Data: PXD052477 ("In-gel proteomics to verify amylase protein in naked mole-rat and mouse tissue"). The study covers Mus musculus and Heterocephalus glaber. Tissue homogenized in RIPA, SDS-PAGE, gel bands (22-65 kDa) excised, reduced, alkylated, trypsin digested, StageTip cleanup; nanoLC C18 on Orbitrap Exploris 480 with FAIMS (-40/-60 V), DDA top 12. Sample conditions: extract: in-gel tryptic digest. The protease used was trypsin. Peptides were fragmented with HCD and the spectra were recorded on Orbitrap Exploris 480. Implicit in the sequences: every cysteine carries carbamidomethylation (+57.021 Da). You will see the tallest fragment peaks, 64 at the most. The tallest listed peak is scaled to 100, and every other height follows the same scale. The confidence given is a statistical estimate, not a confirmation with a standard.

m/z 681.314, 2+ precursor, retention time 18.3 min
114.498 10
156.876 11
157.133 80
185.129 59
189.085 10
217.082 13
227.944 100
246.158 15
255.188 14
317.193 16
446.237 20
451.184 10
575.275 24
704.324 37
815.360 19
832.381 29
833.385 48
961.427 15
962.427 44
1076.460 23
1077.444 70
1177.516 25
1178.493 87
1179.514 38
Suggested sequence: ALTDEQEEQ(+0.98)AAR (prob. 0.99)
Theoretical neutral mass: 1360.6107 Da | Matched intensity: 46% | Source protein: PHD finger protein 24 (Phf24, Q80TL4) | Residues: 239-250 | Residues the ladder does not order: A1-L2, A11-R12
Interpreted peaks: {"a2": 157.133, "b2": 185.129, "y6": 704.324, "y7": 832.381, "y10": 1177.516, "y5": 575.275, "y9": 1076.460, "y4": 446.237, "y7-NH3": 815.360, "y3": 317.193, "y8": 961.427, "y2": 246.158, "internal TD": 217.082}